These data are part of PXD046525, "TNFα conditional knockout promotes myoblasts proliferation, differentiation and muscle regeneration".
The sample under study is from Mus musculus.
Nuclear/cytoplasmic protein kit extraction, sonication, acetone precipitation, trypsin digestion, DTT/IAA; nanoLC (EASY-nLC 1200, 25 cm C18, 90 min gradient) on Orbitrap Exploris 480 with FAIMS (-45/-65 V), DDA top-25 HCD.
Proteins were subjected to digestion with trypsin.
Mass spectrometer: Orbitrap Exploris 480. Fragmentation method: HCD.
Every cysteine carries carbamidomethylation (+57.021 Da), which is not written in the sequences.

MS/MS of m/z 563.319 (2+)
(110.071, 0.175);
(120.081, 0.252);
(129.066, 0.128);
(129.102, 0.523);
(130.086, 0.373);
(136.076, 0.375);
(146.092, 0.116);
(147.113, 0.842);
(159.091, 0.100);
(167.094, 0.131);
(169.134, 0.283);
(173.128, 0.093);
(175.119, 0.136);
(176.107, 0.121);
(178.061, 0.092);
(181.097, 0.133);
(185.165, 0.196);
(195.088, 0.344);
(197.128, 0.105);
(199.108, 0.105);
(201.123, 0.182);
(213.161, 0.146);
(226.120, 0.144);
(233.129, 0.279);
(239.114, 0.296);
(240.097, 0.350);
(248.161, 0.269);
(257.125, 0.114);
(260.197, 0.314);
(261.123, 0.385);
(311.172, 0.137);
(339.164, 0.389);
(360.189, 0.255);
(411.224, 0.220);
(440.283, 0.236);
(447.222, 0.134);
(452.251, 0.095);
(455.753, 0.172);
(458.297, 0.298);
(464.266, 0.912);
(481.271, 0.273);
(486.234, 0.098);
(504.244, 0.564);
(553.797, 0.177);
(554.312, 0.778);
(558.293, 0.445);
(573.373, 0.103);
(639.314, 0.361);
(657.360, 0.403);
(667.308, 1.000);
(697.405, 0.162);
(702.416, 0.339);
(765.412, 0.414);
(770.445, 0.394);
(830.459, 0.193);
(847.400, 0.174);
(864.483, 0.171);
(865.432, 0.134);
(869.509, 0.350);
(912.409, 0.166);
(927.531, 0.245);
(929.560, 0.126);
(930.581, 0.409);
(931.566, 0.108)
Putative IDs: {"QQVLVFYTK": "secure, 99%"}
Formula: C54H84N12O14
Calculated mass: 1124.6230 Da
Matched intensity: 39%
Cleavages seen: 7 of 8
Order taken from the database: none
Identified fragments: 147.113 [y1], 248.161 [y2], 411.224 [y3], 558.293 [y4], 657.360 [y5], 770.445 [y6], 869.509 [y7], 257.125 [b2], 129.102 [y1-H2O], 130.086 [y1-NH3], 239.114 [b2-H2O], 240.097 [b2-NH3], 339.164 [b3-NH3], 452.251 [b4-NH3], 697.405 [b6-H2O], 554.312 [precursor-H2O++], 440.283 [int QVLV], 120.081 [imm(F)], 136.076 [imm(Y)]